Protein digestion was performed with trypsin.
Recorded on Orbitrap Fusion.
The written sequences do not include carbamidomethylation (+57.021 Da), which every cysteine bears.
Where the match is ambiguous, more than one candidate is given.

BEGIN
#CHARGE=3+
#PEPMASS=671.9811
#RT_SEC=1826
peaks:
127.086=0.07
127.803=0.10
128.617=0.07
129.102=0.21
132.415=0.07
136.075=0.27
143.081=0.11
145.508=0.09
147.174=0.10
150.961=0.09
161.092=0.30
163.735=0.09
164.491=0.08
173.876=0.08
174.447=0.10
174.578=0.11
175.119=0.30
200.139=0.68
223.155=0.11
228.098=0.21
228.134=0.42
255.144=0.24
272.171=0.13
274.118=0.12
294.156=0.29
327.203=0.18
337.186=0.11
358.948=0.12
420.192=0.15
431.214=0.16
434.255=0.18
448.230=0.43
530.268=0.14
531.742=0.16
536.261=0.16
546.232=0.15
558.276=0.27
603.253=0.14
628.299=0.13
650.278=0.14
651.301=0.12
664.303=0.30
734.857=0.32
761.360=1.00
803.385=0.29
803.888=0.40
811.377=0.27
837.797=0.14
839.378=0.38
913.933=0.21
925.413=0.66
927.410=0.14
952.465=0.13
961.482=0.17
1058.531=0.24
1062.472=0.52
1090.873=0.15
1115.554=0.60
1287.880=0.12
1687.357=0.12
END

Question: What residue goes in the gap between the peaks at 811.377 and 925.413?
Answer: The step is 114.036; asparagine (N) has residue mass 114.043 and matches it.

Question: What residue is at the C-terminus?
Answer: R, arginine.

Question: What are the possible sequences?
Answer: TSGYHGVHIHNFTDSWR (99%)

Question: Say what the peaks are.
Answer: 175.119: y1 +R | 448.230: y3 +SW | 664.303: y5 +TD | 811.377: y6 +F | 925.413: y7 +N | 1062.472: y8 +H | 531.742: y8 2+ | 734.857: y12 2+ | 803.385: y13 2+ +H | 546.232: b5 | 603.253: b6 +G | 839.378: b8 +VH | 420.192: b8 2+ | 952.465: b9 +I | 228.098: b3-H2O | 536.261: b10-H2O 2+ | 161.092: a2 | 294.156: internal HGV | 431.214: internal HGVH | 136.075: Imm-Y | 803.888: y13 2+ 13C

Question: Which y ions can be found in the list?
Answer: y1, y3, y5, y6, y7, y8, y12 and y13.